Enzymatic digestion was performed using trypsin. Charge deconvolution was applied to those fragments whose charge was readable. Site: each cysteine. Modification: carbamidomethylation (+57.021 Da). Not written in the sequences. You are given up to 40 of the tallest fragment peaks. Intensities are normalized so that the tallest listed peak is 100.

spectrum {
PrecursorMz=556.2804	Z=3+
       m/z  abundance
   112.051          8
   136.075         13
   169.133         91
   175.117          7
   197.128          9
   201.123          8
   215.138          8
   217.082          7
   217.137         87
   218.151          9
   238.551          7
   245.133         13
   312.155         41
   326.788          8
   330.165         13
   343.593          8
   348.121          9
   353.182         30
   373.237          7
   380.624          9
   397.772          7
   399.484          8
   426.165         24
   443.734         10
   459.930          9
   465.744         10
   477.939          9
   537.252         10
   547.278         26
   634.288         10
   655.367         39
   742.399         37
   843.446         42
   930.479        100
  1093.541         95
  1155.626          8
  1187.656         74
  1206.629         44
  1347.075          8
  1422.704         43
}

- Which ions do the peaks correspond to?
  y1 +R 175.12, y5 655.37, y6 +S 742.40, y7 +T 843.45, y8 +S 930.48, y8²⁺ 465.74, y9 +Y 1093.54, y9²⁺ 547.28, y10 +L 1206.63, y12 +DT 1422.70, b2 +LM 245.13, a2 217.14, internal-TL-H2O 197.13, internal-TL 215.14, internal-DT 217.08, internal-DTL-H2O 312.16, internal-DTL 330.17, internal-MDT 348.12, immonium Y 136.08

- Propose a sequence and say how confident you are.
  LMDTLYSTSPHFVR, confident

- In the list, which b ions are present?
  b2.

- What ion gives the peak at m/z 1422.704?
  Ion: y12. m/z: 1422.704. Corresponds to the last 12 residues (DTLYSTSPHFVR), charge 1+.

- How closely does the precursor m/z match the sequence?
  Calculated m/z 556.2801 implies an error of +0.5 ppm.